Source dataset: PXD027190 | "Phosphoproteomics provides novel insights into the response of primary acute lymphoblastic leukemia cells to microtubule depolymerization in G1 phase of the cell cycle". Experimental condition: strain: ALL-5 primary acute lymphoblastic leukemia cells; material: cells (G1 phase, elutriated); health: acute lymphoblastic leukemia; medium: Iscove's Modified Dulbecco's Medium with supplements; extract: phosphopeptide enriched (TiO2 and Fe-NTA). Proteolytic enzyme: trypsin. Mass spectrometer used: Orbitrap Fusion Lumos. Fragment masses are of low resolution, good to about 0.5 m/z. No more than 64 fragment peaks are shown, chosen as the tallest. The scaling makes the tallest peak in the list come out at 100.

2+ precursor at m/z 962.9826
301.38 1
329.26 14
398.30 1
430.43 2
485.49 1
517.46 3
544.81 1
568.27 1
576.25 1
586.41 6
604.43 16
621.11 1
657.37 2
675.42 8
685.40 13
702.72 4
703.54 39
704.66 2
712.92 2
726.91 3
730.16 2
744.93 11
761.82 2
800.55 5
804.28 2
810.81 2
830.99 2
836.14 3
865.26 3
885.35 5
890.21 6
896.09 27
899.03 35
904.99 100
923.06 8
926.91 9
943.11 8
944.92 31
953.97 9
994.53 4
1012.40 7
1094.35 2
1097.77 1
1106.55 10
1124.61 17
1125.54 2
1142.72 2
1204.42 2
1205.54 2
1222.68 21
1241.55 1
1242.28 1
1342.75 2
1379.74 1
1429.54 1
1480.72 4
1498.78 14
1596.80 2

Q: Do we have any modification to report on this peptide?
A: Yes, the following: a TMT 6/10/11-plex tag on the N-terminus and phosphorylation on S14.

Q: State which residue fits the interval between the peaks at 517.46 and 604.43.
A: Subtraction gives 86.97, which matches the residue mass of serine (S) (87.03).

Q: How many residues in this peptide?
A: 17 residues long.

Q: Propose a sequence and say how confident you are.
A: [+229.1629]-VTSSVPLPSGSTSS[+79.9663]PGR (prob. 0.95)

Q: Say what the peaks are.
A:
329.26,y3 or b1
398.30,y4-H3PO4
517.46,b3
604.43,b4
675.42,a5
685.40,b5-H2O
703.54,b5
704.66,b5 M+1
800.55,b6
953.97,p-H2O^2
994.53,y10-H2O
1012.40,y10
1124.61,y12-H3PO4
1222.68,y12
1342.75,b12
1498.78,y16-H3PO4 or b14-H3PO4

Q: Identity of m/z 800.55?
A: mz=800.55; ion=b6; description=the first 6 residues (VTSSVP), charge 1+

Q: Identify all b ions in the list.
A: b3, b4, b5, b6 and b12.

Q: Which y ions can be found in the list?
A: y10 and y12.

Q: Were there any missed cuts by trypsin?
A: None present.